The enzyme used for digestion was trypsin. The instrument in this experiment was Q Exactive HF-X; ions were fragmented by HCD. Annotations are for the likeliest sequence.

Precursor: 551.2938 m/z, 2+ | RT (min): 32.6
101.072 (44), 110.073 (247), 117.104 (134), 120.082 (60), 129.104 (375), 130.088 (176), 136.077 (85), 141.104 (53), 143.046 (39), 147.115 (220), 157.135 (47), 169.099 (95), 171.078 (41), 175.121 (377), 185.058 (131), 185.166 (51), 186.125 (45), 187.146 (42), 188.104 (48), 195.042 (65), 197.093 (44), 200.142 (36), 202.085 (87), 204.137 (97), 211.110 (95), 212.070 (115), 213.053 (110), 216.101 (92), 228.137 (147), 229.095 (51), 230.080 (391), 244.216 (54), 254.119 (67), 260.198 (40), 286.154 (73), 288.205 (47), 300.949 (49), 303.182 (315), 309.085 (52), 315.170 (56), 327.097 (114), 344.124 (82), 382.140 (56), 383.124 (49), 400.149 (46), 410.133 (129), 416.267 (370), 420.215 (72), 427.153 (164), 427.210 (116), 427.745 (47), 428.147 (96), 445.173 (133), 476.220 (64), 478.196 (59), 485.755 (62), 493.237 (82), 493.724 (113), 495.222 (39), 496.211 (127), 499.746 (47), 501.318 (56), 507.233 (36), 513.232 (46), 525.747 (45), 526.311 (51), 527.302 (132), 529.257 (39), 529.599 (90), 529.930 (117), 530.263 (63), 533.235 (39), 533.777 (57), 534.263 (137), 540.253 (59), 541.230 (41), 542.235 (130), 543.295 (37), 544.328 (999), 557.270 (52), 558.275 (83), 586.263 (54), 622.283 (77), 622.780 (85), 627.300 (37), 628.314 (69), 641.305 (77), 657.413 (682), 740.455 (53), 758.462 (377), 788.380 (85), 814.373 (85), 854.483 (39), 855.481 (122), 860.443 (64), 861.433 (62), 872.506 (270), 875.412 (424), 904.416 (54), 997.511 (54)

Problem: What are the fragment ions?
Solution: 175.121 is y1 +R; 303.182 is y2 +Q; 416.267 is y3 +I; 544.328 is y4 +Q; 657.413 is y5 +I; 758.462 is y6 +T; 872.506 is y7 +N; 230.080 is b2 +DN; 344.124 is b3 +N; 445.173 is b4 +T; 286.154 is y2-17; 527.302 is y4-17; 740.455 is y6-18; 855.481 is y7-17; 212.070 is b2-18; 213.053 is b2-17; 327.097 is b3-17; 428.147 is b4-17; 540.253 is b5-18; 541.230 is b5-17; 202.085 is a2; 188.104 is int. NT-28; 216.101 is int. NT; 229.095 is int. NN; 101.072 is imm Q

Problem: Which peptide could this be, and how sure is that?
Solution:
1) DNNTIQIQR (confidence 0.99)